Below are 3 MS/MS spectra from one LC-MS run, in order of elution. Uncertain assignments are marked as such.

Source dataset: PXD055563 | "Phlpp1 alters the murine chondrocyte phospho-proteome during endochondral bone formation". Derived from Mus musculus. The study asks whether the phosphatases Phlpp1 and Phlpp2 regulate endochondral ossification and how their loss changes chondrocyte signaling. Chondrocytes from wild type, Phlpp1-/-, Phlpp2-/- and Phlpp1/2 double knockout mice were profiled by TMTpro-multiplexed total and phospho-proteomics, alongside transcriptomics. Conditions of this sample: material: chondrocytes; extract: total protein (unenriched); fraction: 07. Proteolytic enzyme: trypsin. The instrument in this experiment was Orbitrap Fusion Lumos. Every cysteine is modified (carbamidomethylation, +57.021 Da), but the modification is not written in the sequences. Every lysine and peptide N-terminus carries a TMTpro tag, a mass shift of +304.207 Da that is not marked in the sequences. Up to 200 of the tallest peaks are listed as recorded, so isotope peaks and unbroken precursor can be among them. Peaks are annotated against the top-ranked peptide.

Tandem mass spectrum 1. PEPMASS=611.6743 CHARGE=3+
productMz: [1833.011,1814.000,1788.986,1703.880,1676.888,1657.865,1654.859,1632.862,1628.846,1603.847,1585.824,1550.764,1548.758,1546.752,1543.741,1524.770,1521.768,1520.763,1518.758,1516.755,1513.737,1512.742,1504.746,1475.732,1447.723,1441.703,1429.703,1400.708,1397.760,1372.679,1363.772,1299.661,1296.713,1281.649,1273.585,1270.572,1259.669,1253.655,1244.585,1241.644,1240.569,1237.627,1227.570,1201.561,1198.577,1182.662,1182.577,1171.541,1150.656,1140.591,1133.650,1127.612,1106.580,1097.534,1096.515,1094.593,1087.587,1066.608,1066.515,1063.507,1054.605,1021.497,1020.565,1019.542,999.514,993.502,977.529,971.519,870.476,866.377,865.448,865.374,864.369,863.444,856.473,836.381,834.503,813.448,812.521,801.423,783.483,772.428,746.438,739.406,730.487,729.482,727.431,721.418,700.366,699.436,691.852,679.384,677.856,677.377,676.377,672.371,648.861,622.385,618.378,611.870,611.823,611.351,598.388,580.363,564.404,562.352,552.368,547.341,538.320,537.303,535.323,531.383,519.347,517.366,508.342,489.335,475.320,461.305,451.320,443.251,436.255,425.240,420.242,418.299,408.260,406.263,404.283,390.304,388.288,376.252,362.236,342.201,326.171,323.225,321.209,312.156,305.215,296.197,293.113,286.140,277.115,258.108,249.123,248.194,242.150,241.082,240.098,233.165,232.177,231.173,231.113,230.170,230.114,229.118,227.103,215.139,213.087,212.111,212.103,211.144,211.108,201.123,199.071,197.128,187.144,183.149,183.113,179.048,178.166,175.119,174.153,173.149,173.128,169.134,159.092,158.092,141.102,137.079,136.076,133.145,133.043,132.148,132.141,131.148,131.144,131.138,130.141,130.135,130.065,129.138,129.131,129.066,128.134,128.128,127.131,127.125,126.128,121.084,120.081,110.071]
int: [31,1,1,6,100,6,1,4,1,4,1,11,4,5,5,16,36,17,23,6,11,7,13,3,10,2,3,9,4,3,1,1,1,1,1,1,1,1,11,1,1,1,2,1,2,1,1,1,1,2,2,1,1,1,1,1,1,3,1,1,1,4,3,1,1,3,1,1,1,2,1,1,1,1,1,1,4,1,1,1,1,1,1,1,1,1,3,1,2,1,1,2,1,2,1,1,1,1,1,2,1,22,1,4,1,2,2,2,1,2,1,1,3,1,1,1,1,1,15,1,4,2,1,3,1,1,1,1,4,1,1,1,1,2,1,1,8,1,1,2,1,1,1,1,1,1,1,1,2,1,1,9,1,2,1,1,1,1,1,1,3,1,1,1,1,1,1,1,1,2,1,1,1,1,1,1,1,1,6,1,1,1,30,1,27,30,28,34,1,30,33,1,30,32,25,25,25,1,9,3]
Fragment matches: y1 = 451.32, y2 = 552.37, y3 = 699.44, y4 = 812.52, y6 = 1020.57, y7 = 1133.65, y8 = 1296.71, y8^2 = 648.86, y9 = 1397.76, b1 = 436.26, b2 = 537.30, b3 = 700.37, b4 = 813.45, b5 = 870.48, b6 = 1021.50, b8 = 1281.65, a1 = 408.26, a3 = 672.37, a6 = 993.50, a8 = 1253.66, prec = 1833.01, F immonium = 120.08, Y immonium = 136.08, whole tag = 305.22, tag reporter = 126.13, tag reporter = 127.13, tag reporter = 127.13, tag reporter = 128.13, tag reporter = 128.13, tag reporter = 129.13, tag reporter = 129.14, tag reporter = 130.14, tag reporter = 130.14, tag reporter = 131.14, tag reporter = 131.14, tag reporter = 131.15, tag reporter = 132.14, tag reporter = 132.15, tag reporter = 133.15, F immonium 13C = 121.08, Y immonium 13C = 137.08
Likeliest peptide: MTYIGEIFTK and a sodium ion in place of a proton (+21.982 Da), position not fixed by the fragments [about even, 40%]

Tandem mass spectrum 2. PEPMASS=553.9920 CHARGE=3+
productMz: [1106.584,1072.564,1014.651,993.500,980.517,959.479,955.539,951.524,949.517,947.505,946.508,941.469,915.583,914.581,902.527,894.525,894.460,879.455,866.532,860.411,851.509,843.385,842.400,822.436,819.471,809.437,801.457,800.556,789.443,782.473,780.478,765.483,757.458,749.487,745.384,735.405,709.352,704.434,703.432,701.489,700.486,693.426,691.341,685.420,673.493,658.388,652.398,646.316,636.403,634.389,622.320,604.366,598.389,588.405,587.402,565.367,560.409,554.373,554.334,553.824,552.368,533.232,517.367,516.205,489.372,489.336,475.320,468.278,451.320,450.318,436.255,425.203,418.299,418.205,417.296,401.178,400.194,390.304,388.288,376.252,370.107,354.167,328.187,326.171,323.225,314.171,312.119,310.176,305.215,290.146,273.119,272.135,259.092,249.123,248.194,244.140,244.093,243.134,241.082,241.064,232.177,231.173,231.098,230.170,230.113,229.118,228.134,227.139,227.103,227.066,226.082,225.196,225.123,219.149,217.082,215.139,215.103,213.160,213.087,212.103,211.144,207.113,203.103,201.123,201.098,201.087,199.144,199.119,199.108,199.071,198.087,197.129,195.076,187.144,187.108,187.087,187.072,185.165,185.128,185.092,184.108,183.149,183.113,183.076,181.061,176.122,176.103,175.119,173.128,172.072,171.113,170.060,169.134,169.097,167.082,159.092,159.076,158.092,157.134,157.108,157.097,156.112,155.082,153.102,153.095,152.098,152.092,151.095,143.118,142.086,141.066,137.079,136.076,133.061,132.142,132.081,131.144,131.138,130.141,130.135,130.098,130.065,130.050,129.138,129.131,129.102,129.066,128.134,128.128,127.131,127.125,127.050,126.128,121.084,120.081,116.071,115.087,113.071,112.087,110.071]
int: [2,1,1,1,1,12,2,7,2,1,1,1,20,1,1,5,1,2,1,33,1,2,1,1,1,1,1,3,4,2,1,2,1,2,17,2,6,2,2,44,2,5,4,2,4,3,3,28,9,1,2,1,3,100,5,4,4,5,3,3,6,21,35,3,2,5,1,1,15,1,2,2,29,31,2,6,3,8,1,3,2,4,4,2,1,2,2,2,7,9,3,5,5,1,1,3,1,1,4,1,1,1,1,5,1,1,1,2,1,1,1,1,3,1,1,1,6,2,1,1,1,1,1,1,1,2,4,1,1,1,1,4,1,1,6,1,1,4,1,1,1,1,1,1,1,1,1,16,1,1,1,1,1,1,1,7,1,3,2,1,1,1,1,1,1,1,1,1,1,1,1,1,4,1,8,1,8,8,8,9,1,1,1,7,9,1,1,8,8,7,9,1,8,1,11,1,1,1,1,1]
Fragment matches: y1 = 175.12, y2 = 290.15, y3 = 418.21, y4 = 533.23, y5 = 646.32, y6 = 745.38, y7 = 860.41, y8 = 959.48, y9 = 1072.56, b1 = 418.30, b2 = 517.37, b3 = 588.41, b4 = 701.49, b5 = 800.56, b6 = 915.58, b7 = 1014.65, y1-H2O = 157.11, y1-NH3 = 158.09, y2-H2O = 272.14, y2-NH3 = 273.12, y3-H2O = 400.19, y3-NH3 = 401.18, y4-NH3 = 516.21, y7-H2O = 842.40, y7-NH3 = 843.39, y8-H2O = 941.47, a1 = 390.30, a2 = 489.37, a3 = 560.41, a4 = 673.49, int(VA-CO) = 143.12, int(AI-CO) = 157.13, int(VA) = 171.11, int(AI) = 185.13, int(IV-CO) = 185.17, int(VD-CO) = 187.11, int(ID-CO) = 201.12, int(IV) = 213.16, int(VD) = 215.10, int(ID) = 229.12, int(DQ) = 244.09, int(VDV) = 314.17, int(IVD) = 328.19, R-NH3 immonium = 112.09, whole tag = 305.22, tag reporter = 126.13, tag reporter = 127.13, tag reporter = 127.13, tag reporter = 128.13, tag reporter = 128.13, tag reporter = 129.13, tag reporter = 129.14, tag reporter = 130.14, tag reporter = 130.14, tag reporter = 131.14, tag reporter = 131.14, tag reporter = 132.14, y1 13C = 176.12
Likeliest peptide: LVAIVDVIDQN[+0.9840]R [almost certain, 99%]
PTMs: deamidation on N11 | Chemical formula: C67[13C]7H127N17[15N]2O23 | Calculated monoisotopic mass: 1658.9528 Da | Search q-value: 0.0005 | Order taken from the database: none

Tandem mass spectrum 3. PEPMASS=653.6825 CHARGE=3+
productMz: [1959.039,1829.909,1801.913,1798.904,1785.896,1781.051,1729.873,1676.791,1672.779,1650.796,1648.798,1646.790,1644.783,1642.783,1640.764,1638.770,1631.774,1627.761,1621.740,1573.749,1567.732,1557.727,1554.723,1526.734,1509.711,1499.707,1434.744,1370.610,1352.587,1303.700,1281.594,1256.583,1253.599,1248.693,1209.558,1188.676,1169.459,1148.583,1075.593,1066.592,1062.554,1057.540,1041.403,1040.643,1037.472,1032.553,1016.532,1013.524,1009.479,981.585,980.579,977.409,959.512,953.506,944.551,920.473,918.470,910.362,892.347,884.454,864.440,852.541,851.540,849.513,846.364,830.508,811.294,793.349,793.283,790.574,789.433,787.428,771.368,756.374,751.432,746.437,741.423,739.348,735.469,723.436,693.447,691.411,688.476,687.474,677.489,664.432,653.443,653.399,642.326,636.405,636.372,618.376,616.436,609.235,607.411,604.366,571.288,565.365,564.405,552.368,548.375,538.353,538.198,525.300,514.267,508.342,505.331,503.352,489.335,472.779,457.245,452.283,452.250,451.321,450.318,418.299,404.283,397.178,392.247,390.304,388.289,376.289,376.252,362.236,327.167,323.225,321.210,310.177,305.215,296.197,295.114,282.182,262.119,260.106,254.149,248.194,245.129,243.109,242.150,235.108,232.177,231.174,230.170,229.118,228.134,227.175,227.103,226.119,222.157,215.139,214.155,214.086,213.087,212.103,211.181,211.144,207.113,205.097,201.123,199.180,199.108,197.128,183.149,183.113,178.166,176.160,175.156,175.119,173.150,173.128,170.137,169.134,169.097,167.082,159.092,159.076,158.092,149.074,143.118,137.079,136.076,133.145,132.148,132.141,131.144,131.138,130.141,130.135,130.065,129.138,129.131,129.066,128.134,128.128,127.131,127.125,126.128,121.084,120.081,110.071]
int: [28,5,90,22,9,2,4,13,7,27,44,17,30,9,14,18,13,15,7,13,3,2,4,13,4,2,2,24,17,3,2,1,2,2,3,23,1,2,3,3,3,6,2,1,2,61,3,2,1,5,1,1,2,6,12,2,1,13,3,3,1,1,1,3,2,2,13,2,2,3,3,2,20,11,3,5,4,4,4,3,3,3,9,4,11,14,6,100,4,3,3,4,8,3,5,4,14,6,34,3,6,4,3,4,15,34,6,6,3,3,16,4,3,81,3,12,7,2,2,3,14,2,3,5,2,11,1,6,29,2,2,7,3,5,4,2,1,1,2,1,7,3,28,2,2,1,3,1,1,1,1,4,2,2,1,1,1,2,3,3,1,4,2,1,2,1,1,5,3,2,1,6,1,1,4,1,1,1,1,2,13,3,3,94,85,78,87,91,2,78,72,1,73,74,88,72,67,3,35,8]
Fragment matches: no assignments
Likeliest peptide: unassigned